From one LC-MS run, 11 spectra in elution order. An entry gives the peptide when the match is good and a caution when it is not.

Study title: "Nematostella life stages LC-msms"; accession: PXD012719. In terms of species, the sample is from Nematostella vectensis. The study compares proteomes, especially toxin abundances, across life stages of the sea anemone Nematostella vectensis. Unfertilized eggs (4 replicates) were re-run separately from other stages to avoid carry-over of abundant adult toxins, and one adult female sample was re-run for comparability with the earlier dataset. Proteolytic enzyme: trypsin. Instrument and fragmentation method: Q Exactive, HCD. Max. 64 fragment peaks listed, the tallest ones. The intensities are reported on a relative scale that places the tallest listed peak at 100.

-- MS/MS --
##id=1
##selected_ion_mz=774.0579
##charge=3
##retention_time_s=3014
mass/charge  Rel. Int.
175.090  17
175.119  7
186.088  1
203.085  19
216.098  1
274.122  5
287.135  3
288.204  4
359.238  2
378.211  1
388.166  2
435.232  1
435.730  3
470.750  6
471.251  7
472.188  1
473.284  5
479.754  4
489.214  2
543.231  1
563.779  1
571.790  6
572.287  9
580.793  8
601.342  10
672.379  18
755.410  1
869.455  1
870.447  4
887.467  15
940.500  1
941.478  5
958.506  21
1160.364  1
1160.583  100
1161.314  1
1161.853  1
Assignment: SYKMLHGADRAMANTAQNALR with an M+1 precursor, probability 90%
Species: Nematostella vectensis
Precursor neutral mass: 2319.152 Da (M+1 peak)
Fragment matches:
175.119 y1 +R
288.204 y2 +L
359.238 y3 +A
473.284 y4 +N
601.342 y5 +Q
672.379 y6 +A
887.467 y8 +NT
958.506 y9 +A
479.754 y9++
1160.583 y11 +AM
580.793 y11++
755.410 y7-H2O
378.211 y7-H2O++
869.455 y8-H2O
870.447 y8-NH3
435.232 y8-H2O++
435.730 y8-NH3++
940.500 y9-H2O
941.478 y9-NH3
470.750 y9-H2O++
571.790 y11-H2O++
572.287 y11-NH3++
175.090 AM-CO internal
186.088 AN internal
203.085 AM internal
216.098 NT internal
274.122 AMA internal
287.135 ANT internal
388.166 AMAN internal
471.251 y9-H2O++ M+1

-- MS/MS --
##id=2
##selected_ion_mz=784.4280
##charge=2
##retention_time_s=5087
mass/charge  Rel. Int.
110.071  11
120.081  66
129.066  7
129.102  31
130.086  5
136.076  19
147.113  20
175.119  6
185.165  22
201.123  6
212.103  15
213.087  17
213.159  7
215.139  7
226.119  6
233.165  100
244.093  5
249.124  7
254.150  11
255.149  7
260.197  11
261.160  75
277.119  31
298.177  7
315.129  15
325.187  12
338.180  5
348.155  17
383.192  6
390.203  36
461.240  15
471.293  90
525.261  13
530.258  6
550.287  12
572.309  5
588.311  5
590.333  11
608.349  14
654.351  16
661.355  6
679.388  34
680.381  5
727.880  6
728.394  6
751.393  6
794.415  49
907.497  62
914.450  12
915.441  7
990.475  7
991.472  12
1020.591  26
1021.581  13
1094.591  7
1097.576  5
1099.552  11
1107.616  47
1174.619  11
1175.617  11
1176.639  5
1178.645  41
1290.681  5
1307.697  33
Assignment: IFEASLLDAHPNLK, probability 75%
Precursor neutral mass: 1566.841 Da
Fragment matches:
147.113 y1 +K
260.197 y2 +L
471.293 y4 +PN
608.349 y5 +H
679.388 y6 +A
794.415 y7 +D
907.497 y8 +L
1020.591 y9 +L
1107.616 y10 +S
1178.645 y11 +A
1307.697 y12 +E
654.351 y12++
727.880 y13++ +F
261.160 b2 +IF
390.203 b3 +E
461.240 b4 +A
661.355 b6 +SL
129.102 y1-H2O
130.086 y1-NH3
1290.681 y12-NH3
530.258 b5-H2O
233.165 a2
201.123 SL internal
212.103 PN internal
249.124 FE-CO internal
277.119 FE internal
325.187 PNL internal
348.155 FEA internal
110.071 imm. H
120.081 imm. F

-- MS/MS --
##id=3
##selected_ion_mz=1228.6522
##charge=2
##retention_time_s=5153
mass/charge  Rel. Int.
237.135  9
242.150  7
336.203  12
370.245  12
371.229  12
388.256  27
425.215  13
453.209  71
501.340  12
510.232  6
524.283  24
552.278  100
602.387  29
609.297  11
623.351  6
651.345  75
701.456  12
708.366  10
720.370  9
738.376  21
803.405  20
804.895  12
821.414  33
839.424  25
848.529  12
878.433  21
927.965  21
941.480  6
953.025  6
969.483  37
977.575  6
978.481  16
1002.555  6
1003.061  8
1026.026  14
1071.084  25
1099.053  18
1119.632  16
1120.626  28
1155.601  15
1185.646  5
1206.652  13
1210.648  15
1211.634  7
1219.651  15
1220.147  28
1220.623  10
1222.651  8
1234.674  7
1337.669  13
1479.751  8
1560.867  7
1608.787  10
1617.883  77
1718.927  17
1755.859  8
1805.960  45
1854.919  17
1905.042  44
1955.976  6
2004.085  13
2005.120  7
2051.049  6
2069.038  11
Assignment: SEVHVVSTPTK(+57.02)DAAEFVTIQLK, probability 70%
Precursor neutral mass: 2455.290 Da
Fragment matches:
388.256 y3 +QLK
501.340 y4 +I
602.387 y5 +T
701.456 y6 +V
848.529 y7 +F
977.575 y8 +E
1119.632 y10 +AA
1234.674 y11 +D
1617.883 y14 +PTK(+57.02)
1718.927 y15 +T
1805.960 y16 +S
1905.042 y17 +V
953.025 y17++
2004.085 y18 +V
1002.555 y18++
1071.084 y19++ +H
1120.626 y20++ +V
453.209 b4
552.278 b5 +V
651.345 b6 +V
738.376 b7 +S
839.424 b8 +T
1222.651 b11 +PTK(+57.02)
1337.669 b12 +D
1479.751 b14 +AA
1608.787 b15 +E
804.895 b15++
1755.859 b16 +F
878.433 b16++
1854.919 b17 +V
927.965 b17++
1955.976 b18 +T
978.481 b18++
2069.038 b19 +I
1099.053 b20++ +Q
1155.601 b21++ +L
370.245 y3-H2O
371.229 y3-NH3
720.370 b7-H2O
821.414 b8-H2O
969.483 b18-H2O++
2051.049 b19-H2O
1026.026 b19-H2O++
425.215 a4
524.283 a5
623.351 a6
1219.651 prec-H2O++
1220.147 prec-NH3++
237.135 VH internal
242.150 IQ internal
336.203 VHV internal
1003.061 y18++ M+1

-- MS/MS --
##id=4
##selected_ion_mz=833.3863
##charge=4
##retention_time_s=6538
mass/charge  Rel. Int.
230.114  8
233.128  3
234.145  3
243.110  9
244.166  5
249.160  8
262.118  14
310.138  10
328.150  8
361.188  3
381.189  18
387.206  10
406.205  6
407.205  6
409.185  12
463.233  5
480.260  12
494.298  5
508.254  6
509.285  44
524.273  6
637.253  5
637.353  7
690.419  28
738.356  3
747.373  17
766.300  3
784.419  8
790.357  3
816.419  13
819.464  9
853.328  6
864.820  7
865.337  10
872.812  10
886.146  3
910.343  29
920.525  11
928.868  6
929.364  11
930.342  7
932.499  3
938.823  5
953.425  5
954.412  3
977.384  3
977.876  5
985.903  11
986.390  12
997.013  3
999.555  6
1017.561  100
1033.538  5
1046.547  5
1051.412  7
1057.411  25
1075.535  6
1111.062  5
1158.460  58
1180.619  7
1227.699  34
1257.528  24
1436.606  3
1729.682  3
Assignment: IIC(+57.02)TGMNYADHC(+57.02)YEQNMPIPTEPVIFSK with an M+2 precursor, probability 85%
Species: Nematostella vectensis
Precursor neutral mass: 3329.516 Da (M+2 peak)
Fragment matches:
234.145 y2 +SK
494.298 y4 +IF
690.419 y6 +PV
819.464 y7 +E
1017.561 y9 +PT
509.285 y9++
1227.699 y11 +PI
387.206 b3 +IIC(+57.02)
790.357 b7
953.425 b8 +Y
928.868 b15++
985.903 b16++ +N
1051.412 b17++ +M
999.555 y9-H2O
977.384 b16-NH3++
310.138 PTE-H2O internal
328.150 PTE internal
524.273 PTEPV internal
637.353 PTEPVI internal
929.364 b15++ M+1

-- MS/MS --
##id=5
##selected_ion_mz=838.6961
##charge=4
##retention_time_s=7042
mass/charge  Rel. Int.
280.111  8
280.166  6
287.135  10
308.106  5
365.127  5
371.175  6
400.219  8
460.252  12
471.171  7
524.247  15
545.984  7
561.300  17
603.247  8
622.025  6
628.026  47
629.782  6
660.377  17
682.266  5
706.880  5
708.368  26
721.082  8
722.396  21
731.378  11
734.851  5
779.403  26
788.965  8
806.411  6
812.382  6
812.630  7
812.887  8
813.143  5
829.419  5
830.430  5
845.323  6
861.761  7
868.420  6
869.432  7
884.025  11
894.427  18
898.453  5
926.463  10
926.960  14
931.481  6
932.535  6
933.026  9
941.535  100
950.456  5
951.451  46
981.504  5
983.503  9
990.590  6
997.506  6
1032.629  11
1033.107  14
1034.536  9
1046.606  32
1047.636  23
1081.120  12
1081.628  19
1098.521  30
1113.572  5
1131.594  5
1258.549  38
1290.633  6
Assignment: RHISLDIPRLHLTTIDPIC(+57.02)FGDAFTGVER with an M+2 precursor, probability 90%
Species: Nematostella vectensis
Precursor neutral mass: 3350.755 Da (M+2 peak)
Fragment matches:
460.252 y4
561.300 y5 +T
708.368 y6 +F
779.403 y7 +A
894.427 y8 +D
951.451 y9 +G
1098.521 y10 +F
1258.549 y11 +C(+57.02)
629.782 y11++
734.851 y13++ +PI
722.396 b6
932.535 b8 +IP
884.025 b15++
941.535 b16++ +D
628.026 b16+++
660.377 b17+++ +P
1046.606 b18++ +I
287.135 y2-NH3
933.026 b16-NH3++
280.111 C(+57.02)F-CO internal
308.106 C(+57.02)F internal
365.127 C(+57.02)FG internal
371.175 PIC(+57.02) internal

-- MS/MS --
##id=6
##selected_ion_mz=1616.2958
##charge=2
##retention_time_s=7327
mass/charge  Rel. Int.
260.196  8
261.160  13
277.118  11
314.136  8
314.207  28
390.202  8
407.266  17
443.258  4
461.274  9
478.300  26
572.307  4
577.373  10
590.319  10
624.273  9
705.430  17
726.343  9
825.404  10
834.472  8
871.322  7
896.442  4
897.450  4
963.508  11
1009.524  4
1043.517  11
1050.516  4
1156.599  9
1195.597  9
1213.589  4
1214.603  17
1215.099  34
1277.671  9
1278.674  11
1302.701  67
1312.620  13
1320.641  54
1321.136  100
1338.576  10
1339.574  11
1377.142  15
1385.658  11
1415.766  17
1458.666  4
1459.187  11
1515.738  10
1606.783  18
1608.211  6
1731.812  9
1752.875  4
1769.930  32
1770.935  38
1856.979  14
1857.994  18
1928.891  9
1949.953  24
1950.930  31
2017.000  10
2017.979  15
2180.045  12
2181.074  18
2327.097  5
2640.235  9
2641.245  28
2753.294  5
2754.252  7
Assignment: SILFEPDTFYC(+57.02)SPQELPNKEEGAVAFLK with an M+2 precursor, probability 80% or SILFEPDTFYC(+57.02)SPQ(+0.98)ELPNKEEGAVAFLK with an M+1 precursor, probability 20%
Species: Nematostella vectensis
Precursor neutral mass: 3230.577 Da (M+2 peak)
Fragment matches, taking the likeliest candidate:
260.196 y2 +LK
407.266 y3 +F
478.300 y4 +A
577.373 y5 +V
705.430 y7 +GA
834.472 y8 +E
963.508 y9 +E
1302.701 y12 +PNK
1415.766 y13 +L
1769.930 y16 +PQE
1856.979 y17 +S
2017.000 y18 +C(+57.02)
2180.045 y19 +Y
2327.097 y20 +F
1214.603 y21++ +T
2640.235 y23 +PD
1320.641 y23++
1458.666 y25++ +FE
314.207 b3 +SIL
461.274 b4 +F
590.319 b5 +E
1050.516 b9
1213.589 b10 +Y
443.258 b4-H2O
572.307 b5-H2O
1606.783 prec-NH3++
261.160 LF internal
277.118 FE internal
314.136 PDT internal
390.202 LFE internal
1215.099 y21++ M+1
1321.136 y23++ M+1
1770.935 y16 M+1
1857.994 y17 M+1
2641.245 y23 M+1

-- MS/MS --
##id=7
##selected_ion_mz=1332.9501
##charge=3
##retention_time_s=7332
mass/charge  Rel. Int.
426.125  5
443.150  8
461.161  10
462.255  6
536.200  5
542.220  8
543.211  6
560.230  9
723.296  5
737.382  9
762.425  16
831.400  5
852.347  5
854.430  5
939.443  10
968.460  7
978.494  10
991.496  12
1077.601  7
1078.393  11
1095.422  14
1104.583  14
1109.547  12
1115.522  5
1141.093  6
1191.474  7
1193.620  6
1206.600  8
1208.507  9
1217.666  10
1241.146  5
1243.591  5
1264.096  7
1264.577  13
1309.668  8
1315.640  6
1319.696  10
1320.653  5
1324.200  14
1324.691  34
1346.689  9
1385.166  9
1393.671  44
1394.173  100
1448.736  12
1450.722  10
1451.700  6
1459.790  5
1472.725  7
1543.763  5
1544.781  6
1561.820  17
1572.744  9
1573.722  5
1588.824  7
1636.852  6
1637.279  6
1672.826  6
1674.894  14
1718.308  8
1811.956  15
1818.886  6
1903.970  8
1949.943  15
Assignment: SGNSDVYENEIPGGQYTN(+0.98)LHFQAYSLGLSDQFSDIK with an M+2 precursor, probability 70% or SGNSDVYENEIPGGQ(+0.98)YTNLHFQAYSLGLSDQFSDIK with an M+2 precursor, probability 15%
Species: Nematostella vectensis
Precursor neutral mass: 3995.828 Da (M+2 peak)
Fragment matches, taking the likeliest candidate:
462.255 y4
737.382 y6 +QF
939.443 y8 +SD
1109.547 y10 +GL
1309.668 y12 +SL
1472.725 y13 +Y
1543.763 y14 +A
1818.886 y16 +FQ
1394.173 y25++
1450.722 y26++ +I
1718.308 y30++
461.161 b5
560.230 b6 +V
723.296 b7 +Y
852.347 b8 +E
1095.422 b10 +NE
1208.507 b11 +I
1385.166 y25-H2O++
443.150 b5-H2O
542.220 b6-H2O
543.211 b6-NH3
1078.393 b10-NH3
1191.474 b11-NH3
536.200 YENE internal

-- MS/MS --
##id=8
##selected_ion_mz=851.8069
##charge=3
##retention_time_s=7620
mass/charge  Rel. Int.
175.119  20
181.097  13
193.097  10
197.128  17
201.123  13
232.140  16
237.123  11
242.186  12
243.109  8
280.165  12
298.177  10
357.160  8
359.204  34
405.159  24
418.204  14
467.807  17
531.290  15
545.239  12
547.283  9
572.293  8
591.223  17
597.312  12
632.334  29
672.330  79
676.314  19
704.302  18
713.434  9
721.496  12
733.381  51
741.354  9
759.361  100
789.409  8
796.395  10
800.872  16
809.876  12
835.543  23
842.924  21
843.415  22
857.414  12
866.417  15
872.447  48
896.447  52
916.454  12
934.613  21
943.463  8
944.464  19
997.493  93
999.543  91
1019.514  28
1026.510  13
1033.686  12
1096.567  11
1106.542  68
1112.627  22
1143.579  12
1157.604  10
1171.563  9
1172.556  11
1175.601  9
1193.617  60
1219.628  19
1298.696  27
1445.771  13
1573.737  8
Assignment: GILKPLVNVVDGQLSFLSPSEPSR with an M+1 precursor, probability 98%
Species: Nematostella vectensis
Precursor neutral mass: 2552.399 Da (M+1 peak)
Fragment matches:
175.119 y1 +R
359.204 y3 +PS
672.330 y6 +PSE
759.361 y7 +S
872.447 y8 +L
1019.514 y9 +F
1106.542 y10 +S
1219.628 y11 +L
916.454 y17++
721.496 b7
835.543 b8 +N
934.613 b9 +V
467.807 b9++
1033.686 b10 +V
741.354 y7-H2O
280.165 LSP-H2O internal
298.177 LSP internal

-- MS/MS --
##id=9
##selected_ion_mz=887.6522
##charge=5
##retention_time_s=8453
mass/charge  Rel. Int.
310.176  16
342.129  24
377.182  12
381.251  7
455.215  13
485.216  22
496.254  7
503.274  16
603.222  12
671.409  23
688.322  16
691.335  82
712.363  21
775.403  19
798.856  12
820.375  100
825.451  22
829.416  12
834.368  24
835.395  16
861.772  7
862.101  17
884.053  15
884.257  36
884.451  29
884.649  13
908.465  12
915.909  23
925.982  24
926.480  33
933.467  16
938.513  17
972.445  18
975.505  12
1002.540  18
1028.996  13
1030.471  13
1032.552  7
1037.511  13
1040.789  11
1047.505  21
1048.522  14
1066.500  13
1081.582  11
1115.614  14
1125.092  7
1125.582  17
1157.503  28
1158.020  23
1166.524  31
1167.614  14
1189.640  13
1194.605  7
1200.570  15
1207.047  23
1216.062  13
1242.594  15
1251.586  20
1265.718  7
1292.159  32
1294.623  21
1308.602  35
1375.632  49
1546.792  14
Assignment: HHVQNHTDLGEEAQAYILKGELVPDELMVDLILHELDAK with an M+1 precursor, probability 90%
Species: Nematostella vectensis
Precursor neutral mass: 4433.225 Da (M+1 peak)
Fragment matches:
712.363 y6
825.451 y7 +L
938.513 y8 +I
1265.718 y11 +VDL
925.982 y16++
975.505 y17++ +V
1125.092 y20++ +GEL
377.182 b6++
485.216 b8++ +TD
798.856 b14++
834.368 b15++ +A
915.909 b16++ +Y
972.445 b17++ +I
1028.996 b18++ +L
1242.594 b22++
1292.159 b23++ +V
861.772 b23+++
884.053 prec-NH3^5
342.129 PDE internal
455.215 PDEL internal
862.101 b23+++ M+1
884.257 prec-NH3^5 M+1
884.451 prec-NH3^5 M+2
884.649 prec-NH3^5 M+3
926.480 y16++ M+1

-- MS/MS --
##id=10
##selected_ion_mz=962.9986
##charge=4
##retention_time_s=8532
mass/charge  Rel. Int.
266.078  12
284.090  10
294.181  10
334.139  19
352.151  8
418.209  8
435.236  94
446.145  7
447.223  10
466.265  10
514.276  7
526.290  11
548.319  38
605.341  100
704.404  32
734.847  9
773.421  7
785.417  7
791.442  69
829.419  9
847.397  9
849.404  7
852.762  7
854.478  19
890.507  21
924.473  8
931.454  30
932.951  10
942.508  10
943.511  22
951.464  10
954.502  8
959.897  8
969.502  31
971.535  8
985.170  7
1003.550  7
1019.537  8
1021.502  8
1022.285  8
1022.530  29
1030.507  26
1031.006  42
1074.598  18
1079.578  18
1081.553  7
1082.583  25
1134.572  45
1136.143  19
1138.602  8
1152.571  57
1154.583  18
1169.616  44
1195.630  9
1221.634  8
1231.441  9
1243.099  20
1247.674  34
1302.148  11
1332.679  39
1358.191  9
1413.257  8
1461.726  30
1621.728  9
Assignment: AFC(+57.02)FAHISWSGDQLKIPTPFPTVLDEVSVGIPYR with an M+1 precursor, probability 90%
Species: Nematostella vectensis
Precursor neutral mass: 3847.965 Da (M+1 peak)
Fragment matches:
435.236 y3 +PYR
548.319 y4 +I
605.341 y5 +G
704.404 y6 +V
791.442 y7 +S
890.507 y8 +V
1019.537 y9 +E
1134.572 y10 +D
1247.674 y11 +L
847.397 b7
931.454 b16++
1030.507 b18++ +PT
1152.571 b20++ +PF
1138.602 b31+++
418.209 y3-NH3
773.421 y7-H2O
1021.502 b18-H2O++
1243.099 b22-NH3++
526.290 PTVLD internal
1031.006 b18++ M+1

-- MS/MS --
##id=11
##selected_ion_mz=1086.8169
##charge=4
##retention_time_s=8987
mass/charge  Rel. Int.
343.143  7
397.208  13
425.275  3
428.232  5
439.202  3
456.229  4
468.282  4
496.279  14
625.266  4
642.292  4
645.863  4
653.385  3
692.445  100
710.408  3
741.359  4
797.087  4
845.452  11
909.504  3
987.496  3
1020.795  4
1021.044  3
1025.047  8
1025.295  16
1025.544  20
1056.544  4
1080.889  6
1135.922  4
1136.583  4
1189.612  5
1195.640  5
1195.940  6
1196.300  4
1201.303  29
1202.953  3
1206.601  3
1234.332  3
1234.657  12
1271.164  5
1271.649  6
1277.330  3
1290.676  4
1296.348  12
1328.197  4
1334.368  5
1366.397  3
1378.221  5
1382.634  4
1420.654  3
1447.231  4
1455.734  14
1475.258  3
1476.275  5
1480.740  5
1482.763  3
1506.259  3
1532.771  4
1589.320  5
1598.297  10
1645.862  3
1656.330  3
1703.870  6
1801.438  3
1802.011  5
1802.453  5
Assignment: MNPIGEVPTLIIDGHTLTQSIGIMEYLDETRPDPPLLPR with an M+2 precursor, probability 90%
Species: Nematostella vectensis
Precursor neutral mass: 4343.238 Da (M+2 peak)
Fragment matches:
692.445 y6
645.863 y11++
1056.544 y18++
1271.164 y22++
1378.221 y24++ +TL
1475.258 y26++ +GH
1532.771 y27++ +D
1589.320 y28++ +I
1645.862 y29++ +I
1801.438 y32++ +PTL
1201.303 y32+++
1234.332 y33+++ +V
1277.330 y34+++ +E
1296.348 y35+++ +G
1366.397 y37+++ +PI
1025.047 y37++++
343.143 b3 +MNP
456.229 b4 +I
642.292 b6 +GE
741.359 b7 +V
439.202 b4-NH3
625.266 b6-NH3
428.232 a4
397.208 PIGE internal
425.275 PTLI internal
496.279 PIGEV internal
653.385 PTLIID internal
1025.295 y37++++ M+1
1025.544 y37++++ M+2
1234.657 y33+++ M+1